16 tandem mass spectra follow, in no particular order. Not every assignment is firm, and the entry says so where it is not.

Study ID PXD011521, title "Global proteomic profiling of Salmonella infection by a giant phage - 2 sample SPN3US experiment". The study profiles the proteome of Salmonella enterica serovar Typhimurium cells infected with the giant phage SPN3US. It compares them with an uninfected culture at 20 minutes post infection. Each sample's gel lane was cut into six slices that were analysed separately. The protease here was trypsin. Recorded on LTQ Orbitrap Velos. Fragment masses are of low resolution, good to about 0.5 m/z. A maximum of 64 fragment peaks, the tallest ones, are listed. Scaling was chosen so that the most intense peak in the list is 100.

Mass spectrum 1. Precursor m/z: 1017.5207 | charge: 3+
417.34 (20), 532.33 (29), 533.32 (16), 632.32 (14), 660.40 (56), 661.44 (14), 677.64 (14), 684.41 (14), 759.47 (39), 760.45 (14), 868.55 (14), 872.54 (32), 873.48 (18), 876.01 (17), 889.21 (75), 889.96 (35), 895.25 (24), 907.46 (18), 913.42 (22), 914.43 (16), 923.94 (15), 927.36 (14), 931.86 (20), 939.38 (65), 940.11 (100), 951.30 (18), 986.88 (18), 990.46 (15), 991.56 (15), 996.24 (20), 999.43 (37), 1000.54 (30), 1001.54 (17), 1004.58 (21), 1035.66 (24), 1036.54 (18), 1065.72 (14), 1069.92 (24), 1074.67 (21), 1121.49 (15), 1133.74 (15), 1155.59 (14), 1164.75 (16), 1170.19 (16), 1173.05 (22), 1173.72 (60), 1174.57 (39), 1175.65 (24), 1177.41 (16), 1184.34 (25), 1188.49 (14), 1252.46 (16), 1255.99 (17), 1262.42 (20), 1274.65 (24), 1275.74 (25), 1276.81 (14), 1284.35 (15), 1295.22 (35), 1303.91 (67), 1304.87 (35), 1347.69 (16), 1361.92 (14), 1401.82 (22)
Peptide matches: {"SEDIPAATQLFTPNW(+3.99)IVQYLVQNSVGR": 0.35}
Labelled peaks:
- y15 2+, 889.21
- y23 2+, 1303.91
- y16 2+, 939.38
- b11, 1173.72
- y6, 660.40
- y7, 759.47
- b11 isotope, 1174.57
- y8, 872.54
- y5, 532.33
- y20 2+, 1184.34
- y18 2+, 1069.92
- b16 2+, 895.25
- b12, 1274.65
- y9, 1035.66
- b9, 913.42
- y8 isotope, 873.48
- y9 isotope, 1036.54
- b9 isotope, 914.43
- y19 2+, 1133.74
- b7, 684.41
- y7 isotope, 760.45
- b11-H2O, 1155.59
- y6 isotope, 661.44

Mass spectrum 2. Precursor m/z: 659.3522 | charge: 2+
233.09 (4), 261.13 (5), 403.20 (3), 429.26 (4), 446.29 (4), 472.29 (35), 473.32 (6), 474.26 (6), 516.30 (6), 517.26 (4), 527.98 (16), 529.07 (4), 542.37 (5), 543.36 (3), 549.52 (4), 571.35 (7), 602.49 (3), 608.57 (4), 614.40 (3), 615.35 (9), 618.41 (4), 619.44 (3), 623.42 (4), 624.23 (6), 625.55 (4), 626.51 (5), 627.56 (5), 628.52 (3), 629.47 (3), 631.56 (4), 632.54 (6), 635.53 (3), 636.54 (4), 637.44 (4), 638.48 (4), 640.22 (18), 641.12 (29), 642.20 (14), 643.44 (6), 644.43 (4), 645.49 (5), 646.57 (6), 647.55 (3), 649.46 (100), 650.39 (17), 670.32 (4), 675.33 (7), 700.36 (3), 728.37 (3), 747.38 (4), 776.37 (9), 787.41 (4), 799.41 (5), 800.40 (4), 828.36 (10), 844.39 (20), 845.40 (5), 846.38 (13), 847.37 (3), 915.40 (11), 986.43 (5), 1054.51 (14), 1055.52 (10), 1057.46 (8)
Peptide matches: {"LFAAAGQ(+0.98)SVPEVK": 0.98}
Mass error: -5.9 ppm | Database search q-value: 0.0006
Labelled peaks:
- y4, 472.29
- y8, 844.39
- b11-H2O, 1054.51
- b9, 846.38
- y9, 915.40
- b11-H2O isotope, 1055.52
- b9-H2O, 828.36
- y11, 1057.46
- y5, 571.35
- b5, 474.26
- y4 isotope, 473.32
- y10, 986.43
- y8 isotope, 845.40
- b2, 261.13
- y7, 787.41
- a2, 233.09
- a5, 446.29
- b8, 747.38
- b4, 403.20
- b9 isotope, 847.37

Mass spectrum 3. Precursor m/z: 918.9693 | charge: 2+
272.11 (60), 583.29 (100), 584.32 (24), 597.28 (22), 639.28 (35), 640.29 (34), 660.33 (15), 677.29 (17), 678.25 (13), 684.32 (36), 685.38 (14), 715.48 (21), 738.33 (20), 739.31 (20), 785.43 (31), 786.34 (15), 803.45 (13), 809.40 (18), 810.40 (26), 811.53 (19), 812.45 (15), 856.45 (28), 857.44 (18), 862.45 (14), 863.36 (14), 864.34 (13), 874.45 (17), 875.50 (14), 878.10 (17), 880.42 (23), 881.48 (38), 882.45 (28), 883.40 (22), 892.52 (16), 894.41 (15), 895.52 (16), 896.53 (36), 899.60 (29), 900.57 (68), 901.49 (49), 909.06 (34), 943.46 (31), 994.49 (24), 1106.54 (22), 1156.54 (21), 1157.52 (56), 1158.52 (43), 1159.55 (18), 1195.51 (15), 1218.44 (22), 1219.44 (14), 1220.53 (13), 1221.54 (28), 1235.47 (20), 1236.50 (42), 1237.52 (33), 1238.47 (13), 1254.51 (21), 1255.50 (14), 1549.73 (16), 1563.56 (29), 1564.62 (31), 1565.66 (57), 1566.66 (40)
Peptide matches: {"LP(+15.99)IYLDYSATTPVDPR": 0.70}
Labelled peaks:
- y5, 583.29
- y2, 272.11
- b14, 1565.66
- b11-H2O, 1236.50
- b14 isotope, 1566.66
- y6, 684.32
- b11-H2O isotope, 1237.52
- y7, 785.43
- y9, 943.46
- y8, 856.45
- y11, 1221.54
- y5 isotope, 584.32
- y10, 1106.54
- b11, 1254.51
- y8 isotope, 857.44
- y7 isotope, 786.34
- b7, 894.41
- y6 isotope, 685.38
- b11 isotope, 1255.50
- y15 2+, 862.45

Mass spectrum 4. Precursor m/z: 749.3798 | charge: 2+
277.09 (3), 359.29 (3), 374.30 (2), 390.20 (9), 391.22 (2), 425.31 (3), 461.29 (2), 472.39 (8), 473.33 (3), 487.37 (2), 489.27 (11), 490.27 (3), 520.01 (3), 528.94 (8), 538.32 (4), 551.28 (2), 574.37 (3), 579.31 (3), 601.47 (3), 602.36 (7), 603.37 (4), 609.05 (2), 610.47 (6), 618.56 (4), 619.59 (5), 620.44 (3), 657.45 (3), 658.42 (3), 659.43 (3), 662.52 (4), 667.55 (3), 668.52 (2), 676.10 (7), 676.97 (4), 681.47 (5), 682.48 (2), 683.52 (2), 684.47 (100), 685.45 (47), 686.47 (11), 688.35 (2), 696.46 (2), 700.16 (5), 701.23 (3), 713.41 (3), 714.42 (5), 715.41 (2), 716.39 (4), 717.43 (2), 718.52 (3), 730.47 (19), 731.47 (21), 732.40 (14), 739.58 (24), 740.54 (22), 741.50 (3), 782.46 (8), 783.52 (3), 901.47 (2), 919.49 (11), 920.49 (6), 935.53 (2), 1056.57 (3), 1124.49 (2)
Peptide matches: none found

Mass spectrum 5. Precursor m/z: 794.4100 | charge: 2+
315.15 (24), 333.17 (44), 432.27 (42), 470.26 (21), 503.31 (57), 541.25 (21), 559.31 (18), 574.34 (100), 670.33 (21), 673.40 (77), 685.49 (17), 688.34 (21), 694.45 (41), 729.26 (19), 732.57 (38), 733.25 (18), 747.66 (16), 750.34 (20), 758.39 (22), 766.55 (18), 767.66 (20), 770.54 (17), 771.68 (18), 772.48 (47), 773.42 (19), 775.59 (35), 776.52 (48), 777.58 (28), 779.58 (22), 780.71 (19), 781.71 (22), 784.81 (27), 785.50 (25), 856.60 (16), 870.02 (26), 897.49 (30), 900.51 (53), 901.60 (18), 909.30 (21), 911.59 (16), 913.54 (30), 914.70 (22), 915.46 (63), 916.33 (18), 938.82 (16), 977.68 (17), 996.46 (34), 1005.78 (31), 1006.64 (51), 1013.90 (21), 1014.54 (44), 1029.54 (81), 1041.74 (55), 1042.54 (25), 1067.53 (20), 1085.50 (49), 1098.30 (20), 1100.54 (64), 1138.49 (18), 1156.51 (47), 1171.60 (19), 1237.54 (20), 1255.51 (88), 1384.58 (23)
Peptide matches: {"SLTDAAQ(+0.98)QVVAAVEGK": 0.95}
Mass error: -6.1 ppm | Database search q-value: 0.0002
Labelled peaks:
- y6, 574.34
- b13, 1255.51
- y10, 1029.54
- y7, 673.40
- y11, 1100.54
- b9, 915.46
- y5, 503.31
- y9, 900.51
- b11, 1085.50
- b12, 1156.51
- y8, 772.48
- b10, 1014.54
- y3, 333.17
- y4, 432.27
- y14 2+, 694.45
- b10-H2O, 996.46
- b9-H2O, 897.49
- prec-H2O 2+, 785.50
- y3-H2O, 315.15
- b14, 1384.58
- b7, 688.34
- b6-H2O, 541.25
- b5-H2O, 470.26
- b7-H2O, 670.33
- b11-H2O, 1067.53
- y8 isotope, 773.42
- y12, 1171.60
- b12-H2O, 1138.49
- b6, 559.31
- b9 isotope, 916.33
- y9 isotope, 901.60
- y14-H2O 2+, 685.49

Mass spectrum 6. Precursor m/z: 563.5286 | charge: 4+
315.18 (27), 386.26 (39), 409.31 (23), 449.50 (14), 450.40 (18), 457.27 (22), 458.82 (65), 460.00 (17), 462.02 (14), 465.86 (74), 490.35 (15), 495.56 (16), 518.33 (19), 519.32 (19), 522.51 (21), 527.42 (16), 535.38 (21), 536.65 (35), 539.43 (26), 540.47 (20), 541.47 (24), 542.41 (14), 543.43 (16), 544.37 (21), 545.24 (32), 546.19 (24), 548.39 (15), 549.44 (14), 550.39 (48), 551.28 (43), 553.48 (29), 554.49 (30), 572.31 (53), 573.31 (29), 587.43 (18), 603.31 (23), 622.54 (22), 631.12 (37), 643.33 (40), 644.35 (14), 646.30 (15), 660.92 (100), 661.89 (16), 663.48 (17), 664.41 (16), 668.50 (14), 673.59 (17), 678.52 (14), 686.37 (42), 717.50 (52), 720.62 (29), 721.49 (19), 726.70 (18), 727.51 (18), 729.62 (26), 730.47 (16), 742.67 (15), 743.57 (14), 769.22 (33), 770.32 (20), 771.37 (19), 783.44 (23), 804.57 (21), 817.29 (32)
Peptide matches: {"TETGALIMIFDSAEGAADAAPAK isolated at M+1": 0.99}
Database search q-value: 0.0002
Labelled peaks:
- y14 2+, 660.92
- y6, 572.31
- y15 2+, 717.50
- b7, 686.37
- y7, 643.33
- y4, 386.26
- b15 2+, 769.22
- b8, 817.29
- y3, 315.18
- y5, 457.27
- b16 2+, 804.57
- y9, 771.37
- y13 2+, 587.43
- y7 isotope, 644.35

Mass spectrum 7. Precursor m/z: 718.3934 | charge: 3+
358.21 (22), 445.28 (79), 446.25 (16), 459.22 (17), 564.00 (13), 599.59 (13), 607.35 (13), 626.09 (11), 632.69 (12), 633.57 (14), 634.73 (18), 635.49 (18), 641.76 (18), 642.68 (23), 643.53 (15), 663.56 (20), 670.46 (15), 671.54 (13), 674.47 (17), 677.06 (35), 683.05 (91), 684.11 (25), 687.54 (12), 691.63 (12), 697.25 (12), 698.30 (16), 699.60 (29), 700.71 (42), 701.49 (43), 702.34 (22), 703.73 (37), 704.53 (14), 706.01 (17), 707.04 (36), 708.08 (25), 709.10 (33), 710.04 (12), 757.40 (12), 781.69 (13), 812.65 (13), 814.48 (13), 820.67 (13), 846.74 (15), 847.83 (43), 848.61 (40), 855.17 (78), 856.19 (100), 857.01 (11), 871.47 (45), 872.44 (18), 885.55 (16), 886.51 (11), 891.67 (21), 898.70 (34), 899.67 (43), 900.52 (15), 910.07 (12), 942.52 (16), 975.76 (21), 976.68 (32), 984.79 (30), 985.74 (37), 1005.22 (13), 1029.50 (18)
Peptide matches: {"GQPSK(+14.02)PFVGVLSAGINAASPNK": 0.30}
Labelled peaks:
- y4, 445.28
- b18 2+, 855.17
- y9, 871.47
- y7, 701.49
- b19 2+, 898.70
- y20 2+, 984.79
- y15 2+ or y21 3+, 699.60
- y7 isotope, 702.34
- y3, 358.21
- y9 isotope, 872.44
- y11, 1029.50
- y4 isotope, 446.25
- y10, 942.52
- b14 2+, 670.46
- y8, 814.48

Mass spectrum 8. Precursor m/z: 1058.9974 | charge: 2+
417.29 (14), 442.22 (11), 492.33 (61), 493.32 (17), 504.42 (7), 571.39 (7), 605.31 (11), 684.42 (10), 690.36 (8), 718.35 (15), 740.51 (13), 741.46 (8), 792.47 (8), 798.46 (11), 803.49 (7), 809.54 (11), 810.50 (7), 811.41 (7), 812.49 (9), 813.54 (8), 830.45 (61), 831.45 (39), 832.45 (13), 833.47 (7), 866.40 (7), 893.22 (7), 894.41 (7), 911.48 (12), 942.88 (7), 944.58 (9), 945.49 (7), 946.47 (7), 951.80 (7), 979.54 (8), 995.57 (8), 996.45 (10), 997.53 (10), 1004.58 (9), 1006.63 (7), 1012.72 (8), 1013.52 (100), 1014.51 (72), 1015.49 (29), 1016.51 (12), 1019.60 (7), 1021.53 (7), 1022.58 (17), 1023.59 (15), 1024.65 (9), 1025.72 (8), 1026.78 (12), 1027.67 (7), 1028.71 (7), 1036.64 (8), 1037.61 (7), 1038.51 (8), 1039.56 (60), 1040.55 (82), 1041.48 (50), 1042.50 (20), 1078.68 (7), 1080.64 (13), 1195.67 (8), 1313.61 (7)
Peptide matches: {"DVTTGDTLC(+57.02)DP(+15.99)DAPIILER": 0.35}
Labelled peaks:
- y9, 1039.56
- y9-NH3, 1022.58
- y3 or b4, 417.29
- y6, 740.51
- y6 isotope, 741.46
- b7, 690.36
- y9-H2O, 1021.53
- b8, 803.49
- b6-H2O, 571.39
- y7, 811.41
- b10, 1078.68

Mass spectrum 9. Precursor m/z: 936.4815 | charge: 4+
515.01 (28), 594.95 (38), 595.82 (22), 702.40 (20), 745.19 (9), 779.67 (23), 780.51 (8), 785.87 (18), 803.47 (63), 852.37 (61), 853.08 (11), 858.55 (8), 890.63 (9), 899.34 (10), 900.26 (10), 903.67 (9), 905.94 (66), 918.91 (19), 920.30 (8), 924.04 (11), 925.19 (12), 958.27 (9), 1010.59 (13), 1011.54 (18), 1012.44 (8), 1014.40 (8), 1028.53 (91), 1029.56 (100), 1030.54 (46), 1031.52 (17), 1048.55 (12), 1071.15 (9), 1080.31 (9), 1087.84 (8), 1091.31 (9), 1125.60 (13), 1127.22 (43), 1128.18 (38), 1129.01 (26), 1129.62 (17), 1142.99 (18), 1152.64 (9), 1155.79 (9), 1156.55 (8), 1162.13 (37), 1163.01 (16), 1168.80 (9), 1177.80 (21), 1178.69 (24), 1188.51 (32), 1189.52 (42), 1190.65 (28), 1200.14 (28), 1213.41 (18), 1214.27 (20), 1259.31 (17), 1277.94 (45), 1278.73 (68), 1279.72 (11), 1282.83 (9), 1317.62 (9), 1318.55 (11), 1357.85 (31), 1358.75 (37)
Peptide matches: {"GNVVNLSLGFSHPVDHQLPAGITAEC(+57.02)PTQTEIVLK isolated at M+1": 0.50, "GN(+0.98)VVNLSLGFSHPVDHQLPAGITAEC(+57.02)PTQTEIVLK": 0.10, "GNVVN(+0.98)LSLGFSHPVDHQLPAGITAEC(+57.02)PTQTEIVLK": 0.10, "GNVVNLSLGFSHPVDHQ(+0.98)LPAGITAEC(+57.02)PTQTEIVLK": 0.10}
Labelled peaks, assuming the first:
- y9, 1028.53
- b25 3+, 852.37
- b25 2+, 1277.94
- b22 2+, 1127.22
- y10 2+, 594.95
- y10, 1188.51
- b26 2+, 1357.85
- y9 2+, 515.01
- b23 2+, 1177.80
- y6, 702.40
- b24 2+, 1213.41
- y9-NH3, 1011.54
- y23 2+, 1259.31
- y9-H2O, 1010.59
- b18 2+, 958.27
- b23-H2O 2+, 1168.80
- y11, 1317.62
- y9-NH3 isotope, 1012.44

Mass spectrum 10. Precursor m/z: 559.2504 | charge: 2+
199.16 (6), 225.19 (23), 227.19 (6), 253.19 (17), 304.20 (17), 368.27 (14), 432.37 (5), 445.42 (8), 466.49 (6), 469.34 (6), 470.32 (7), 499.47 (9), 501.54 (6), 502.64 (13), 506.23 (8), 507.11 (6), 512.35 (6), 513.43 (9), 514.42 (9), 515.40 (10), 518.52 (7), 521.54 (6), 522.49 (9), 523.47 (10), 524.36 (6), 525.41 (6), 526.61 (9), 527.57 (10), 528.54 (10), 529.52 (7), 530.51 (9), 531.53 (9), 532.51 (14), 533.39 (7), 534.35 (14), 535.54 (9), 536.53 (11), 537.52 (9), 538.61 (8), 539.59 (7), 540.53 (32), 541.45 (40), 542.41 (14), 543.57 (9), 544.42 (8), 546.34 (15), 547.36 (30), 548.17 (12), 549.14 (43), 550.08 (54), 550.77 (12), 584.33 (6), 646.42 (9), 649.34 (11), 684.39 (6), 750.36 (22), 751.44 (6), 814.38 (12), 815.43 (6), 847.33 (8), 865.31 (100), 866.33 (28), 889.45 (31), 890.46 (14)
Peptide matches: {"(+26.02)-LLDTDDDER": 0.70}
Labelled peaks:
- y7, 865.31
- prec-H2O 2+, 550.08
- y7 isotope, 866.33
- a2, 225.19
- y6, 750.36
- y2, 304.20
- b2, 253.19
- y4, 534.35
- b3, 368.27
- b7, 814.38
- y5, 649.34
- y7-H2O, 847.33
- y6 isotope, 751.44
- b4, 469.34
- b7 isotope, 815.43
- b5, 584.33

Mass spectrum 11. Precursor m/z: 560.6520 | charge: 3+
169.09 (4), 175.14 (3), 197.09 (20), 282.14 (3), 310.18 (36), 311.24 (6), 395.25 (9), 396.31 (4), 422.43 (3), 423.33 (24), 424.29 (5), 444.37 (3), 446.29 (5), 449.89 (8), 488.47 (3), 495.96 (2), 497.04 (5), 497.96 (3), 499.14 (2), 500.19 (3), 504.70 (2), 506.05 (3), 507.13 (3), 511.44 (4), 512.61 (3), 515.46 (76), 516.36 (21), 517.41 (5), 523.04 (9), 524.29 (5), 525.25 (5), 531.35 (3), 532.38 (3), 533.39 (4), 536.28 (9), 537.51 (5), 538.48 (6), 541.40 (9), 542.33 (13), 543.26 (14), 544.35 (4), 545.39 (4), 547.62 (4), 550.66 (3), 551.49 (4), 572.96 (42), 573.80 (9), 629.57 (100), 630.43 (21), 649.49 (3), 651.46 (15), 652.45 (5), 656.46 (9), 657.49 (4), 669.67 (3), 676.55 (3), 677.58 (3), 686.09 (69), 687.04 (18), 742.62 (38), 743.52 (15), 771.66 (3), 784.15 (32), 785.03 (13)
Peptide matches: {"(+26.02)-IGLLLDMPLRDIER": 0.85}
Mass error: -5.9 ppm | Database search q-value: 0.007
Labelled peaks:
- y10 2+, 629.57
- y8 2+, 515.46
- y11 2+, 686.09
- y9 2+, 572.96
- y12 2+, 742.62
- b3, 310.18
- b4, 423.33
- b2, 197.09
- b6, 651.46
- b5, 536.28
- a4, 395.25
- y7 2+, 449.89
- b6 isotope, 652.45
- b4 isotope, 424.29
- a2, 169.09
- y4, 532.38
- y1, 175.14

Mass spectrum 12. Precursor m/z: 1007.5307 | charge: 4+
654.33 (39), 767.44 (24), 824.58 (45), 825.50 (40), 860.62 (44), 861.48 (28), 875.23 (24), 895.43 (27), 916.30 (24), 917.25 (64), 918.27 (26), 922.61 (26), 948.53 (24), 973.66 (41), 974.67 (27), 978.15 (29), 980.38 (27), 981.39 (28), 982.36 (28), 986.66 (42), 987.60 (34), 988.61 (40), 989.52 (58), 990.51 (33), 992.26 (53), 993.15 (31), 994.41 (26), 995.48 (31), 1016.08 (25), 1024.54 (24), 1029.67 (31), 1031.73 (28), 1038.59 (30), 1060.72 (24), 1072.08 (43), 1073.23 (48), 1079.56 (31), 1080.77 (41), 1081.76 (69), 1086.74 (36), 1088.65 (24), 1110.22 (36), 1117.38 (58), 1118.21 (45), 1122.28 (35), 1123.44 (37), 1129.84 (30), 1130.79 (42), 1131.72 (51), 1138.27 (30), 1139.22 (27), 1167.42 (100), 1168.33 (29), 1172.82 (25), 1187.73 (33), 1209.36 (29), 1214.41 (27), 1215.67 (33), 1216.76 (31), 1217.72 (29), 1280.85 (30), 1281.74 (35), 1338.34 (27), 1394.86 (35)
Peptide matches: {"QEAALGAGAAH(+15.99)SEALNFIVNTILAQKPELSAQLTAIGHR": 0.25}
Labelled peaks:
- y21 2+, 1130.79
- y6, 654.33
- y32 3+, 1129.84
- b13, 1209.36
- y8, 895.43
- y7, 767.44
- y19 2+, 1024.54
- y9-H2O, 948.53

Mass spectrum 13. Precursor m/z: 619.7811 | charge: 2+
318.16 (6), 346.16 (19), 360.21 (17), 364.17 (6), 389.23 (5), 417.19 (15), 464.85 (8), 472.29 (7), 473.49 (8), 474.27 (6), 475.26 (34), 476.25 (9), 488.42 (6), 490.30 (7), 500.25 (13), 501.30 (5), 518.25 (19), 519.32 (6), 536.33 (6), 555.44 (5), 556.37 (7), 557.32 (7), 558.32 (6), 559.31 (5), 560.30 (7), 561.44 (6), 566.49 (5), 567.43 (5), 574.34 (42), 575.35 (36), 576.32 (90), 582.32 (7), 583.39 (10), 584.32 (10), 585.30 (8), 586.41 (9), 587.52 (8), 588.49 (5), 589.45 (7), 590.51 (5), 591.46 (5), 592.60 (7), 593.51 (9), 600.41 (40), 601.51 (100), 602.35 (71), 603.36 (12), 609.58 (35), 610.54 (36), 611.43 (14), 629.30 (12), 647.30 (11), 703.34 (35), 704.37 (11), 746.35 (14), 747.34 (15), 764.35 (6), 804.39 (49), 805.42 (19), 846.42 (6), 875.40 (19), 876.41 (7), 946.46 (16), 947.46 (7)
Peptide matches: {"EYAATQ(+0.98)VDGQR": 0.98}
Mass error: -7.9 ppm | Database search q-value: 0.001
Labelled peaks:
- y7, 804.39
- y5, 574.34
- prec-H2O 2+, 610.54
- y6, 703.34
- y4, 475.26
- b3-H2O, 346.16
- b5-H2O, 518.25
- y7 isotope, 805.42
- y8, 875.40
- y3, 360.21
- y9, 946.46
- b4-H2O, 417.19
- b7-NH3, 747.34
- b7-H2O, 746.35
- b6-H2O, 647.30
- y6 isotope, 704.37
- y4 isotope, 476.25
- y9-H2O 2+, 464.85
- y9 isotope, 947.46
- y5-H2O, 556.37
- y8 isotope, 876.41
- b7, 764.35
- b5, 536.33
- b5-H2O isotope, 519.32
- b3, 364.17

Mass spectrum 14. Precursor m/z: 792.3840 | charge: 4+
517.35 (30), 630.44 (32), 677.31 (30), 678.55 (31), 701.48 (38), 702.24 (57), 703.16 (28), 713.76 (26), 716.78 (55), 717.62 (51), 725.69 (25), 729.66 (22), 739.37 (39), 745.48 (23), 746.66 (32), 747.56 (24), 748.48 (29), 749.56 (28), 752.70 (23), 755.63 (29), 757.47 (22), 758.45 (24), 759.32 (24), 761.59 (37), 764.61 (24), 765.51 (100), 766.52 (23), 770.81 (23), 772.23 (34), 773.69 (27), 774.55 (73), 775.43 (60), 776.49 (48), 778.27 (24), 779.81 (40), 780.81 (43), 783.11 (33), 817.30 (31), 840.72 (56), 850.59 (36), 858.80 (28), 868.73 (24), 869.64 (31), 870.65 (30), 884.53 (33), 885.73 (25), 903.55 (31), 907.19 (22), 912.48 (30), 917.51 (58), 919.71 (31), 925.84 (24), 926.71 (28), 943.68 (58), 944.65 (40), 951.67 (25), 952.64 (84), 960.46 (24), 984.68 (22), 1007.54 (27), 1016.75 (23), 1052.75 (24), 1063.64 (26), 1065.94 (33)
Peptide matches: {"LDGASLHFAPM(+15.99)EFPAVADFAC(+57.02)TTALVEAAK": 0.25, "LDGASLHFAP(+15.99)MEFPAVADFAC(+57.02)TTALVEAAK": 0.05, "LDGASLHFAPMEYPAVADFAC(+57.02)TTALVEAAK": 0.05}
Labelled peaks, assuming the first:
- b14 2+, 765.51
- b18 2+, 943.68
- y7, 701.48
- b16 2+, 850.59
- y6, 630.44
- y9, 903.55
- y5, 517.35
- b9, 912.48
- y10, 1063.64
- b20 2+, 1052.75

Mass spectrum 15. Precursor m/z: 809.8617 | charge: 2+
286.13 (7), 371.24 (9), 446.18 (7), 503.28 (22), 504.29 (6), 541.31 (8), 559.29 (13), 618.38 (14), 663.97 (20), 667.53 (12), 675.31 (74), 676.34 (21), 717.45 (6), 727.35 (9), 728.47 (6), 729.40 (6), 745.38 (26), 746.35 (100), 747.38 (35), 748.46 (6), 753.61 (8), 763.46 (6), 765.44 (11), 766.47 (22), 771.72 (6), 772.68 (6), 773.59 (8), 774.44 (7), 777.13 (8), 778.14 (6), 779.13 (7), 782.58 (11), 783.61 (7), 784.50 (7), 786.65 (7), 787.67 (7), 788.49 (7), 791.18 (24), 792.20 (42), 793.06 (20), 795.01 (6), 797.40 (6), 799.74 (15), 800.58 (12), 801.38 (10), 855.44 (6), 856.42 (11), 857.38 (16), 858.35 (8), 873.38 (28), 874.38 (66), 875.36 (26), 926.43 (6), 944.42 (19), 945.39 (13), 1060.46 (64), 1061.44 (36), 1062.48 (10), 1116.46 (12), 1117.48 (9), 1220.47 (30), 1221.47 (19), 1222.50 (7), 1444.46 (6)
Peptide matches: {"IGDLC(+57.02)WQAGDQQ(+0.98)AR": 0.55, "IGDLC(+57.02)WQAGDQ(+0.98)QAR": 0.45}
Positional isomers that this scan does not fully resolve.
Labelled peaks, assuming the first:
- y7, 746.35
- y6, 675.31
- y8, 874.38
- y9, 1060.46
- y9 isotope, 1061.44
- y7 isotope, 747.38
- y10, 1220.47
- b7, 873.38
- y8 isotope, 875.36
- b6, 745.38
- y4, 503.28
- y6 isotope, 676.34
- y10 isotope, 1221.47
- b8, 944.42
- y8-NH3, 857.38
- y5, 618.38
- b8 isotope, 945.39
- b5, 559.29
- b10, 1116.46
- y11 2+, 667.53
- y8-H2O or b7-NH3, 856.42
- b6-H2O, 727.35
- b10 isotope, 1117.48
- a4, 371.24
- b5-H2O, 541.31
- y8-NH3 isotope, 858.35
- b3, 286.13
- a6, 717.45
- b8-H2O, 926.43
- b7-H2O, 855.44
- y4 isotope, 504.29

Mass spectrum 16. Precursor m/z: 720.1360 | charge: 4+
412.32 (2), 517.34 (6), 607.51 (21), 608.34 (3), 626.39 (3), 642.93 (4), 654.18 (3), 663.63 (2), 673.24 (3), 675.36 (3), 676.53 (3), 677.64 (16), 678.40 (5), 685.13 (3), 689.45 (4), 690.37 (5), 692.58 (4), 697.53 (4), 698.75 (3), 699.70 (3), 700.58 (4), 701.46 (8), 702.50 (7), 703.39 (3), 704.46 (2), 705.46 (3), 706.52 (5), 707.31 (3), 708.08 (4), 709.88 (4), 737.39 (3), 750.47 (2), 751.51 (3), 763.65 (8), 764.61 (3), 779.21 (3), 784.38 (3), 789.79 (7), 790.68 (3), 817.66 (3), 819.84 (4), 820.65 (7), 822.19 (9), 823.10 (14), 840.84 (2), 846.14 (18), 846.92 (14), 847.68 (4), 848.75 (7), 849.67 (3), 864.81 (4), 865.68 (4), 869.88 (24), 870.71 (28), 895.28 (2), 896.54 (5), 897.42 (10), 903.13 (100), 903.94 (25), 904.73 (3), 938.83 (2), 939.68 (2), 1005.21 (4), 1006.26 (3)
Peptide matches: {"AVVAAVDALGLLEEIKPH(+15.99)DLTVPYGDR": 0.35, "AVVAAVDALGLLEEIKP(+15.99)HDLTVPYGDR": 0.35}
Positional isomers that this scan does not fully resolve.
Labelled peaks, assuming the first:
- y25 3+, 903.13
- y5, 607.51
- y22 3+, 823.10
- y13 2+, 763.65
- b8, 697.53
- b7, 626.39
- b5, 412.32